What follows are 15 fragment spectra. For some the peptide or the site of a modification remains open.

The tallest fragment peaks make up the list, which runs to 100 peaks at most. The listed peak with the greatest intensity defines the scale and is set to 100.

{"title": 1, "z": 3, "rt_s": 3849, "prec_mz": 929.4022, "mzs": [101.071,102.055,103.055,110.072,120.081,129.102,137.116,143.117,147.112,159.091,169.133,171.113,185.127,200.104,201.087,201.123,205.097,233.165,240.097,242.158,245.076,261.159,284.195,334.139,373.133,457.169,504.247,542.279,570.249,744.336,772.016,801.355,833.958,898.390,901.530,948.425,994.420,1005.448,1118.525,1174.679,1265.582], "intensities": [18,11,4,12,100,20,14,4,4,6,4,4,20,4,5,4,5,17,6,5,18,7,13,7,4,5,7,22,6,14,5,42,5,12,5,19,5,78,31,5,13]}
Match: AVFGESGGGGGSGEDEQFLGFGSDEEVR(+10)
P(correct): 0.90
Peaks accounted for: 120.081 is F immonium, 1005.448 is y9, 801.355 is y7, 1118.525 is y10, 542.279 is y4, 185.127 is y1, 948.425 is y8, 245.076 is int ED, 101.071 is Q immonium, 233.165 is int FL-CO, 744.336 is y6, 284.195 is y2, 102.055 is E immonium, 504.247 is b5, 261.159 is int FL, 334.139 is int FGE, 205.097 is int FG, 373.133 is int DEQ, 171.113 is b2, 143.117 is a2

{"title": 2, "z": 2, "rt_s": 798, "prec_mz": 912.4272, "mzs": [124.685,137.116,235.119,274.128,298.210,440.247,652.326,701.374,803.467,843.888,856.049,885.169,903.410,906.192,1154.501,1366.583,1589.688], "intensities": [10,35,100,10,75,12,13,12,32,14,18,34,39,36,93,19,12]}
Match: HPSK(+8)PDPSGEC(cam)NPDLR(+10)
P(correct): 0.90
Peaks accounted for: 235.119 is b2, 1154.501 is y10, 298.210 is y2, 903.410 is parent-H2O++, 1366.583 is y12, 843.888 is y15++, 652.326 is b6-H2O, 440.247 is b4-H2O

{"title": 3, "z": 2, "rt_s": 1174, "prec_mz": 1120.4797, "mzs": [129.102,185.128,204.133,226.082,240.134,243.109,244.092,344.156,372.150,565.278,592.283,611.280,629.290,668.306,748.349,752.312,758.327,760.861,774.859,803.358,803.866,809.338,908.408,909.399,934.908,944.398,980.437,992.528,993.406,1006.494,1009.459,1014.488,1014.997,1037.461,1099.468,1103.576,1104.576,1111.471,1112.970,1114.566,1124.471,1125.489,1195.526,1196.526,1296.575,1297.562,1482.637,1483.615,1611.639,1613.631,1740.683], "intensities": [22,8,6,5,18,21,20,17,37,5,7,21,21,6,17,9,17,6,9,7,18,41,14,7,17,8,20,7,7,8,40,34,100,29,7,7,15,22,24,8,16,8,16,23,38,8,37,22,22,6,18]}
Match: no confident match

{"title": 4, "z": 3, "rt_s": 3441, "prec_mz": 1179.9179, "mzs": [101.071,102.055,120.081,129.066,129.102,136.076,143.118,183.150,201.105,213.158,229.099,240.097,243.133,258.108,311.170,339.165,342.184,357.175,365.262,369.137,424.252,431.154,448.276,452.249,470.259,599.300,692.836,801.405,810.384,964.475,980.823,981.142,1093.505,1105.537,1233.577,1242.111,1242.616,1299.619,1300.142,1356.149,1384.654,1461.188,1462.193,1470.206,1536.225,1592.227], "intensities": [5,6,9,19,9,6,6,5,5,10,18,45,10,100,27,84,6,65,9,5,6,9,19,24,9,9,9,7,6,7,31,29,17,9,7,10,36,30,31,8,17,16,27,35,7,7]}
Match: EQVLEPMLN(deam)GTDKTPALISDYKEYHTDTTVK
P(correct): 0.80
Peaks accounted for: 258.108 is b2, 339.165 is b3-H2O, 357.175 is b3, 240.097 is b2-H2O, 1470.206 is y26++, 1299.619 is y23++, 452.249 is b4-H2O, 448.276 is y4, 229.099 is int PM, 1384.654 is y11, 1093.505 is y9, 1461.188 is y26-H2O++, 243.133 is int LE, 1242.111 is y22++, 213.158 is int VL, 129.102 is y1-H2O, 470.259 is b4, 692.836 is y11++, 599.300 is b5, 1356.149 is y24++, 801.405 is y7, 964.475 is y8, 1233.577 is y22-NH3++, 342.184 is int PML, 102.055 is a1, 136.076 is Y immonium, 101.071 is Q immonium, 201.105 is int PM-CO

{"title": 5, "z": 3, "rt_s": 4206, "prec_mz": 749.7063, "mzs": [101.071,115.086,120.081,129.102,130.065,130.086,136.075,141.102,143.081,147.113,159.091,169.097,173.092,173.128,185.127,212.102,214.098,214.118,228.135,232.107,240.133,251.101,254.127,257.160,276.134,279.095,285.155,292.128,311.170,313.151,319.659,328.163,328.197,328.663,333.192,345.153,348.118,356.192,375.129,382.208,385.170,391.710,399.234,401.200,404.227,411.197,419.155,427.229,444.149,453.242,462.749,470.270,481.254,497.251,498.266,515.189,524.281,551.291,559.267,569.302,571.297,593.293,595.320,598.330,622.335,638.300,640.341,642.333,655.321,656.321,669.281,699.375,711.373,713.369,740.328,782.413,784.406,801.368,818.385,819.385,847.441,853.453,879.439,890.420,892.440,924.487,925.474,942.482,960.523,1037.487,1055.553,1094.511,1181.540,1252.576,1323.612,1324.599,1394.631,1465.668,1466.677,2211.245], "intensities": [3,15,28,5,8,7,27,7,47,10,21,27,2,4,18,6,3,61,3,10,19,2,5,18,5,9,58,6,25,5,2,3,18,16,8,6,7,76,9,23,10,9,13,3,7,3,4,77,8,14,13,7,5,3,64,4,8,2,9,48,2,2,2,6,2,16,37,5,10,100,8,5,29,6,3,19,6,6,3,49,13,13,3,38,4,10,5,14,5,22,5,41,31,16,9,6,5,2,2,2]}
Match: AAAAAAAAAAAAAAASGFAYPGTSER(+10)
P(correct): 0.99
Peaks accounted for: 656.321 is y6, 427.229 is b6, 356.192 is b5, 498.266 is b7, 214.118 is b3, 285.155 is b4, 819.385 is y7, 569.302 is b8, 143.081 is b2, 1094.511 is y10, 890.420 is y8, 640.341 is b9, 1181.540 is y11, 711.373 is b10, 120.081 is F immonium, 136.075 is Y immonium, 1037.487 is y9, 782.413 is b11, 185.127 is y1, 328.197 is a5, 257.160 is a4, 1252.576 is y12, 328.663 is y6++, 115.086 is a2, 399.234 is a6, 853.453 is b12, 924.487 is b13, 1323.612 is y13, 559.267 is y5, 470.270 is a7, 801.368 is y7-H2O, 292.128 is int SGF, 276.134 is int GFA, 401.200 is y3, 622.335 is b9-H2O, 551.291 is b8-H2O, 319.659 is y6-H2O++

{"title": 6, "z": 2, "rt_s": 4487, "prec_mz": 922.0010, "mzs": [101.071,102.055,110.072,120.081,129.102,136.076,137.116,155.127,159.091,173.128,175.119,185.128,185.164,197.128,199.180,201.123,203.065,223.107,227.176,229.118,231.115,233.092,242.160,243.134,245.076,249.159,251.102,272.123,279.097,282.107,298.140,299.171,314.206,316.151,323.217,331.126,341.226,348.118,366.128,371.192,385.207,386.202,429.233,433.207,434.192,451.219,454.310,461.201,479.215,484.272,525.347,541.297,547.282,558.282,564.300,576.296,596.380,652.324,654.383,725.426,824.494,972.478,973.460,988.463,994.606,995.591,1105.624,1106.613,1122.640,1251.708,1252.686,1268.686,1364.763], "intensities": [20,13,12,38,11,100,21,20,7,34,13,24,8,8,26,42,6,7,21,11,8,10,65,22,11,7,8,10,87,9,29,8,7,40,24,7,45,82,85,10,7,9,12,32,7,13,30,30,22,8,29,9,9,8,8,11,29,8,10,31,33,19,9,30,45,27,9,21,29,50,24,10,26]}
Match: YDSLLEQGLVEAALVSK(+8)
P(correct): 0.99
Peaks accounted for: 136.076 is Y immonium, 279.097 is b2, 366.128 is b3, 348.118 is b3-H2O, 242.160 is y2, 1251.708 is y12, 994.606 is y10, 341.226 is y3, 201.123 is int SL, 316.151 is int DSL, 173.128 is int SL-CO, 824.494 is y8, 725.426 is y7, 454.310 is y4, 461.201 is b4-H2O, 298.140 is int DSL-H2O, 596.380 is y6, 525.347 is y5, 199.180 is int LL-CO, 185.128 is int AL, 323.217 is y3-H2O, 243.134 is int LE, 479.215 is b4, 137.116 is y1-H2O, 227.176 is int LL, 101.071 is Q immonium, 155.127 is y1, 451.219 is a4, 102.055 is E immonium, 429.233 is int DSLL, 229.118 is int VE, 371.192 is int LEQ, 272.123 is int EAA, 1105.624 is y11-NH3, 299.171 is int QGL, 484.272 is int LLEQ, 251.102 is a2, 314.206 is int SLL, 385.207 is int EAAL, 203.065 is int DS

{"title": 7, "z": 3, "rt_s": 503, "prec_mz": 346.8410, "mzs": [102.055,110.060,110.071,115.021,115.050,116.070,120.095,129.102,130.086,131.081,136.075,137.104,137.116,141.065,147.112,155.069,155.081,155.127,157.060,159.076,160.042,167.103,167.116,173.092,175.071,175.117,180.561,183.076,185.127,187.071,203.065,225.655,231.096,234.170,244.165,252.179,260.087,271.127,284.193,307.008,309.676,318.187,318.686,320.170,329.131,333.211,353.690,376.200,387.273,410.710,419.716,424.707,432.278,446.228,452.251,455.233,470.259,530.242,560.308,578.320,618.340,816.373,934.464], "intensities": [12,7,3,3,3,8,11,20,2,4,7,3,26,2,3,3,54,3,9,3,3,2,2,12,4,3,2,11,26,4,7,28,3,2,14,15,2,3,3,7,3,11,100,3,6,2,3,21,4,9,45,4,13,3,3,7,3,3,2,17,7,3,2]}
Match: EASDGEVR(+10)R(+10)
P(correct): 0.99
Peaks accounted for: 318.686 is y5++, 419.716 is y7++, 225.655 is y3++, 185.127 is y1, 376.200 is y6++, 102.055 is a1, 173.092 is a2, 183.076 is b2-H2O, 410.710 is y7-H2O++, 203.065 is int SD, 455.233 is y8++, 175.071 is int SD-CO, 187.071 is int GE, 131.081 is int AS-CO, 446.228 is y8-H2O++, 159.076 is int AS, 167.116 is y1-H2O, 260.087 is int SDG, 141.065 is int AS-H2O

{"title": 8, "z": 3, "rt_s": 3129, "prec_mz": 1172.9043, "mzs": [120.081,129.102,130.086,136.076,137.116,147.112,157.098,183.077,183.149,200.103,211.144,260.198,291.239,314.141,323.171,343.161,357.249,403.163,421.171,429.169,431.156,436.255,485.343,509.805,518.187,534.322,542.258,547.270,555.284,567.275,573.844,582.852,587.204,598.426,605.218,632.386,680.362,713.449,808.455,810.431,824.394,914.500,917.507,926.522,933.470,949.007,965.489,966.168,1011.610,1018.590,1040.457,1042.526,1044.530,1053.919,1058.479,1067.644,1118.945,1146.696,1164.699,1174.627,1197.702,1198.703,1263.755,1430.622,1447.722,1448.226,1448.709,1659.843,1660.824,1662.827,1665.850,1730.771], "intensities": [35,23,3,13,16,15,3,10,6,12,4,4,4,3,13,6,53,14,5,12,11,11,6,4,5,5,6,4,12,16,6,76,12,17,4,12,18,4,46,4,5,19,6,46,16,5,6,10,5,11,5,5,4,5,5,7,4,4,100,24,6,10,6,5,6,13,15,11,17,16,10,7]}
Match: EN(deam)GFSSPPQIKDEPEDDGYFVPPKEDIKPLK
P(correct): 0.90
Peaks accounted for: 1164.699 is y10, 582.852 is y10++, 357.249 is y3, 120.081 is F immonium, 129.102 is y1-H2O, 680.362 is int PPKEDI, 598.426 is y5, 567.275 is int PPKED, 147.112 is y1, 323.171 is int PPQ, 136.076 is Y immonium, 1448.226 is y25++ isotope, 632.386 is y11++, 431.156 is b4-H2O, 436.255 is int PPQI, 1067.644 is y9, 1447.722 is y25++, 485.343 is y4, 573.844 is y10-H2O++, 1263.755 is y11, 183.149 is int PL-CO, 1040.457 is b10-H2O, 1430.622 is b13, 518.187 is b5-H2O, 1058.479 is b10, 534.322 is y9++, 1146.696 is y10-H2O, 1118.945 is b20-NH3++, 211.144 is int PL, 713.449 is y6, 605.218 is b6-H2O, 260.198 is y2, 130.086 is y1-NH3

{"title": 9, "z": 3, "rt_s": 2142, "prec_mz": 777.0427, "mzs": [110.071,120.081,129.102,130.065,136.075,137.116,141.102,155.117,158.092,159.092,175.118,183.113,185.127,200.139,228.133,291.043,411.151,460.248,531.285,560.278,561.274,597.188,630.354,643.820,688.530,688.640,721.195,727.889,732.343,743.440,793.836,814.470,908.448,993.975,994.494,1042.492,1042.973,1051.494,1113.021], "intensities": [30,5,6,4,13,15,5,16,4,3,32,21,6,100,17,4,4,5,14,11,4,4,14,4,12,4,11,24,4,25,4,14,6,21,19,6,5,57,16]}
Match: NIDDGTSD(cam)RPYSHALVAGIDR
P(correct): 0.20
Could also be: NIDD(cam)GTSDRPYSHALVAGIDR (confidence 0.15)
Peaks accounted for for the leading candidate: 200.139 is a2, 1051.494 is y19++, 175.118 is y1, 110.071 is H immonium, 743.440 is y7, 727.889 is y13++, 993.975 is y18++, 228.133 is b2, 814.470 is y8, 531.285 is y5, 630.354 is y6, 136.075 is Y immonium, 1042.492 is y19-H2O++, 185.127 is int AL, 460.248 is y4, 1042.973 is y19-NH3++, 793.836 is b14++, 158.092 is y1-NH3

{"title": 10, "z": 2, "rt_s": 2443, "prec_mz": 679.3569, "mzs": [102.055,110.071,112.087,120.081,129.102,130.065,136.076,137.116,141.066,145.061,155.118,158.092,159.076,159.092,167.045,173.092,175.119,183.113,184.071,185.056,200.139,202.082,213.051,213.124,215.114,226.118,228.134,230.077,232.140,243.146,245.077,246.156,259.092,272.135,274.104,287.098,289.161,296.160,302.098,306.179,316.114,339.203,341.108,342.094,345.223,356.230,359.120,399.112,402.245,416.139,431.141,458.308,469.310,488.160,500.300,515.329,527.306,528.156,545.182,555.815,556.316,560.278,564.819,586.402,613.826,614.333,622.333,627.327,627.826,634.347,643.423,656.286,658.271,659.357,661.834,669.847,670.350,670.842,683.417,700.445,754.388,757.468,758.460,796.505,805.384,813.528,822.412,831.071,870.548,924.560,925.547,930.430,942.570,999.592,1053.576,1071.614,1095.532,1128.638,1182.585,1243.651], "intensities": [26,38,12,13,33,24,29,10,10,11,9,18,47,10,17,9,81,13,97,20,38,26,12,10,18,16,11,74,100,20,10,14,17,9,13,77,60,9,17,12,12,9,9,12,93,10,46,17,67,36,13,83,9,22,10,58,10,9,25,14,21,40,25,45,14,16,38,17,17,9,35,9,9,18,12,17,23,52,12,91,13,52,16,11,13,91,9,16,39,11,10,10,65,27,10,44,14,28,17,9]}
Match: not identified

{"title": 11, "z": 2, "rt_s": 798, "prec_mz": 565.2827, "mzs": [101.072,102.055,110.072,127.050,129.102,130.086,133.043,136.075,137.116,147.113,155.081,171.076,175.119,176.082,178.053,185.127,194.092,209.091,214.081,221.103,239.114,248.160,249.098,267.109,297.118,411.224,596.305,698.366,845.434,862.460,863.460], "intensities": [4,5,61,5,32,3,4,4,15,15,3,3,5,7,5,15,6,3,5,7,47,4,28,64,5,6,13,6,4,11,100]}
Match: unassigned

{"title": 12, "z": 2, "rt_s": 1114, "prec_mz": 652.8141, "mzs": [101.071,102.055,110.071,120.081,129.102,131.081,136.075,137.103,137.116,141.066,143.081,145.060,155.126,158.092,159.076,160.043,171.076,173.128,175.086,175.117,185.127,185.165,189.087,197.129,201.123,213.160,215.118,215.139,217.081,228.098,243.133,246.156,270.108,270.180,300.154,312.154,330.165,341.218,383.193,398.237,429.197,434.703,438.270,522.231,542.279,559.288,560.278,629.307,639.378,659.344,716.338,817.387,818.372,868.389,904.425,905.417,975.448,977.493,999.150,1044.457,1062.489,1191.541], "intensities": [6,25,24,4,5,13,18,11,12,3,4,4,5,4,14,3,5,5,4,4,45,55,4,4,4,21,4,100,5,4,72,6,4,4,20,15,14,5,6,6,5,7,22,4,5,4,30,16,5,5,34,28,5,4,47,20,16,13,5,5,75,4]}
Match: LESASTSSLEDR(+10)
P(correct): 0.99
Peaks accounted for: 215.139 is a2, 1062.489 is y10, 243.133 is b2, 904.425 is y8, 185.127 is y1, 716.338 is y6, 817.387 is y7, 102.055 is E immonium, 300.154 is y2, 629.307 is y5, 975.448 is y9, 312.154 is b3-H2O, 159.076 is int SA, 330.165 is b3, 131.081 is int SA-CO, 383.193 is b4-H2O, 173.128 is int SL-CO, 171.076 is int ST-H2O, 542.279 is y4, 429.197 is y3, 217.081 is int ES, 1191.541 is y11, 189.087 is int ST, 201.123 is int SL, 141.066 is int SA-H2O

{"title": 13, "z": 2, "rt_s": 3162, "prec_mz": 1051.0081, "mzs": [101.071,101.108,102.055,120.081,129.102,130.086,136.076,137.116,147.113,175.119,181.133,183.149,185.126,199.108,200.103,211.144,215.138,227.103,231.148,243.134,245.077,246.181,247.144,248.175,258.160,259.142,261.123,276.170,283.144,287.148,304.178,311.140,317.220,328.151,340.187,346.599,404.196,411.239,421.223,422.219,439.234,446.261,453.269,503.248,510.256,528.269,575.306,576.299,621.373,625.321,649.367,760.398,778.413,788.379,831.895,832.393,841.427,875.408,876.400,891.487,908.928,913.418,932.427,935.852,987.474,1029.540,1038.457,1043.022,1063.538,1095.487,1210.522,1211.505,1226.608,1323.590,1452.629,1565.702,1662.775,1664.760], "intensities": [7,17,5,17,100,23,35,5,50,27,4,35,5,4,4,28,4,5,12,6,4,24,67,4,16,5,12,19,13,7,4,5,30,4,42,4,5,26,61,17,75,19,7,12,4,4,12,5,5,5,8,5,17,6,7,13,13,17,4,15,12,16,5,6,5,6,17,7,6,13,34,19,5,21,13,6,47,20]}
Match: KFYPLEID(cam)YGQDEEAVK
P(correct): 0.65
Could also be: KFYPLEIDYGQD(cam)EEAVK (confidence 0.10)
Peaks accounted for for the leading candidate: 129.102 is y1-H2O, 439.234 is b3, 421.223 is b3-H2O, 147.113 is y1, 1662.775 is y14, 340.187 is int PLE, 136.076 is Y immonium, 183.149 is int PL-CO, 1210.522 is y10, 317.220 is y3, 211.144 is int PL, 411.239 is a3, 246.181 is y2, 130.086 is y1-NH3, 1323.590 is y11, 446.261 is y4, 276.170 is b2, 101.108 is a1, 875.408 is y8, 1038.457 is y9, 778.413 is b6, 120.081 is F immonium, 258.160 is b2-H2O, 913.418 is y15++, 891.487 is b7, 832.393 is y14++ isotope, 283.144 is int FY-CO, 1452.629 is y12, 503.248 is int YPLE, 261.123 is int YP, 575.306 is y5, 649.367 is b5, 831.895 is y14++, 453.269 is int PLEI, 101.071 is Q immonium, 1063.538 is b8, 243.134 is int LE, 788.379 is int PLEID(cam)Y, 102.055 is E immonium, 760.398 is b6-H2O, 625.321 is int PLEID(cam), 1226.608 is b9, 259.142 is b2-NH3, 621.373 is a5, 311.140 is int FY, 528.269 is int LEID(cam), 245.077 is int DE, 248.175 is a2, 215.138 is int LE-CO

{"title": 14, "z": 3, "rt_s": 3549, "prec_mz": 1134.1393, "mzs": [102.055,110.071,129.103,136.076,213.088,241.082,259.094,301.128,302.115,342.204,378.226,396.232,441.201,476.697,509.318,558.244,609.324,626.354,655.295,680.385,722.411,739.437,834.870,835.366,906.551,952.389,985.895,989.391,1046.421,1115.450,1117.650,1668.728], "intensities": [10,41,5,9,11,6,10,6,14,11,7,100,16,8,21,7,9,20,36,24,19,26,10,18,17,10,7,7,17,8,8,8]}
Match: DWFHGSC(cam)VGVEEEEAPDIDIYHC(cam)PNC(cam)EK(+8)
P(correct): 0.90
Peaks accounted for: 110.071 is H immonium, 655.295 is y5, 835.366 is y13++ isotope, 1046.421 is b9, 441.201 is int PDID, 302.115 is b2, 342.204 is int IDI, 834.870 is y13++, 952.389 is y7, 102.055 is E immonium, 136.076 is Y immonium, 476.697 is y7++, 1668.728 is y13, 1115.450 is y8, 558.244 is y4, 989.391 is b8

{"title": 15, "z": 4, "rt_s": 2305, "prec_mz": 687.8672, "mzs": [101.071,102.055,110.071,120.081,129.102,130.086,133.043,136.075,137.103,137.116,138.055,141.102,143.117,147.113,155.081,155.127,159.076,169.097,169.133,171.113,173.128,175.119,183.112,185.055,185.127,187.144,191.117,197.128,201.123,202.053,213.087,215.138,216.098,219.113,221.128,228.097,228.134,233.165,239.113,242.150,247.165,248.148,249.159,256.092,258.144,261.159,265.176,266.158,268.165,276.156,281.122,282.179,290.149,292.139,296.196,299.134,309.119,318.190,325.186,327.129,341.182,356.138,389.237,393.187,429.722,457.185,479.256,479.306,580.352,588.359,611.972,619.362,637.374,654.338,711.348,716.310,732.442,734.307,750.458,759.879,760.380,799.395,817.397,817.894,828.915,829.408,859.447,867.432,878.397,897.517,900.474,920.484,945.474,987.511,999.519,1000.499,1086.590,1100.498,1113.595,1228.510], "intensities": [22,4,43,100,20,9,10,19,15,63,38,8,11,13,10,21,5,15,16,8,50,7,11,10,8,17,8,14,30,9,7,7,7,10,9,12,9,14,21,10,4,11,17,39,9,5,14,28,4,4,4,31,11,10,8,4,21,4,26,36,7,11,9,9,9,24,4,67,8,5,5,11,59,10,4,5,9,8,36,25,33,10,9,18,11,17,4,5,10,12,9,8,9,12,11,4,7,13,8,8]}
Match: AM(ox)HTPK(+8)PAVGEEK(+8)DINTFLGTPVQK(+8)
P(correct): 0.90
Peaks accounted for: 120.081 is F immonium, 479.306 is y4, 137.116 is y1-H2O, 637.374 is y6, 110.071 is H immonium, 750.458 is y7, 266.158 is y2-NH3, 325.186 is int PVQ, 457.185 is b4, 101.071 is Q immonium, 155.127 is y1, 265.176 is y2-H2O, 356.138 is b3, 619.362 is y6-H2O, 155.081 is b2-CH4SO, 292.139 is b3-CH4SO, 732.442 is y7-H2O, 393.187 is b4-CH4SO, 429.722 is b8++, 228.134 is int AVG, 580.352 is y5, 867.432 is b16-NH3++, 479.256 is b9++, 268.165 is int PAV, 859.447 is y15-NH3++, 102.055 is E immonium

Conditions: The biological material was derived from Homo sapiens. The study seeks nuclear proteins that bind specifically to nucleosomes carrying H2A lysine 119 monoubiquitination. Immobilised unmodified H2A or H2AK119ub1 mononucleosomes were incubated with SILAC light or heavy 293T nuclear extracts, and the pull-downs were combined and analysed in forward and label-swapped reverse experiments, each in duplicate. Experimental condition: strain: HEK293T; material: nuclear extract pull-down; extract: mononucleosome pull-down, in-gel digest; bait: H2AK119ub1 mononucleosome and unmodified H2A mononucleosome mixed. Digest: trypsin. The mass spectrometer used was Q Exactive, with HCD as the fragmentation method.